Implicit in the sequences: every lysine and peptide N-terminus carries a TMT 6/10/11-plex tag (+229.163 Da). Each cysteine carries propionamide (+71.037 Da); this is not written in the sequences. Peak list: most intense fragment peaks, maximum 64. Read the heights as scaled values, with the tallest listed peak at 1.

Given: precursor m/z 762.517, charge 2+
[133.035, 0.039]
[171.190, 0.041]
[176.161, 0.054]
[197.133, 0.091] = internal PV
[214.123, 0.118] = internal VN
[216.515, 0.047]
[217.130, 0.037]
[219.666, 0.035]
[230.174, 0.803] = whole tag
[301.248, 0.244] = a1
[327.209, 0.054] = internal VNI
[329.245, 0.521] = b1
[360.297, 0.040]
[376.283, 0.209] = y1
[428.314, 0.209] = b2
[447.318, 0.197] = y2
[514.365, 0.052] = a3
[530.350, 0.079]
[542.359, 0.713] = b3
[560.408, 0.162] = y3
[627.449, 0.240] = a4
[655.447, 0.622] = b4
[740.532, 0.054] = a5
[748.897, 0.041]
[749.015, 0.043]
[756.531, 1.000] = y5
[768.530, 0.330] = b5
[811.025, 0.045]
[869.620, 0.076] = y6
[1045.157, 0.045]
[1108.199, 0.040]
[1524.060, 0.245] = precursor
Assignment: VVNIIPVIAK (0.99)
Mods: only the fixed ones | Formula: C67[13C]8H132N14[15N]2O16 | Calculated monoisotopic mass: 1523.0216 Da | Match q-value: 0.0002 | Organism: Mus musculus | Precursor neutral mass: 1523.019 Da | Order not fixed by the main ion series: P6-V7

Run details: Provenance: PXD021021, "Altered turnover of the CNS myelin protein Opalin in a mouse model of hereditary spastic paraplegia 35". The sample derives from Mus musculus. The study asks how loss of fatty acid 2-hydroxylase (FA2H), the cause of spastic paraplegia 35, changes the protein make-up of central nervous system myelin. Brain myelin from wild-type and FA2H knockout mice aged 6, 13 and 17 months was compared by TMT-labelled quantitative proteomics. Experimental condition: material: brain myelin; mixed conditions: wild type and FA2H knockout at 6, 13 and 17 months. Cleavage enzyme: trypsin. Spectrometer: LTQ Orbitrap Velos. Processing: isotope clusters collapsed and converted to charge 1; other peaks left as measured.